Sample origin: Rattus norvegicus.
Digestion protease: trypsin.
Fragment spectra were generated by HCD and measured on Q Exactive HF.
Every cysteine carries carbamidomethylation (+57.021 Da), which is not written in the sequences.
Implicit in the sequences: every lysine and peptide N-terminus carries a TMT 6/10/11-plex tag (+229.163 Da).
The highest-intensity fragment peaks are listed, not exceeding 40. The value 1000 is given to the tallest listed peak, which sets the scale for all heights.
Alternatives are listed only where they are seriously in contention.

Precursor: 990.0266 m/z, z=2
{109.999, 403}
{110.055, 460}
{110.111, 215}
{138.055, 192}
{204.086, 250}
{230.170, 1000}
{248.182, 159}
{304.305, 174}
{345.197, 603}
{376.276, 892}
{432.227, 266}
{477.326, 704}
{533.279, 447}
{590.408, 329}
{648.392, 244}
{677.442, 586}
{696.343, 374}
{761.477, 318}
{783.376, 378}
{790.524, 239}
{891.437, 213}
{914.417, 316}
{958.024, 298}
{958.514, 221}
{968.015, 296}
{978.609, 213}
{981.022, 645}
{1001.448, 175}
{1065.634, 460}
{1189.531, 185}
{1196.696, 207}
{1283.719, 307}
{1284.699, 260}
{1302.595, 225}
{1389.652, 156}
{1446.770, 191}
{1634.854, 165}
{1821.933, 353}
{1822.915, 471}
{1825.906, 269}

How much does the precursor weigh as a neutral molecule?
The expression (m/z − 1.00728) × 2 evaluates to 1978.039 Da.

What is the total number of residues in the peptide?
14 amino acid residues.

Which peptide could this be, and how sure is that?
DSTYSMSSTLSLTK - confident

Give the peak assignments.
ion	m/z
tag ion	230.170
y1	376.276
y2	477.326
precursor-H2O++	981.022
b1	345.197
y4	677.442
y8	1065.634
b3	533.279
b5	783.376
b4	696.343
y3	590.408
b6	914.417
y10	1283.719
b2	432.227
y5	790.524
b10	1302.595
y7	978.609
y9	1196.696
y11	1446.770
b9	1189.531
b7	1001.448
y13	1634.854
b11	1389.652

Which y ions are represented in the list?
y1, y2, y3, y4, y5, y7, y8, y9, y10, y11 and y13.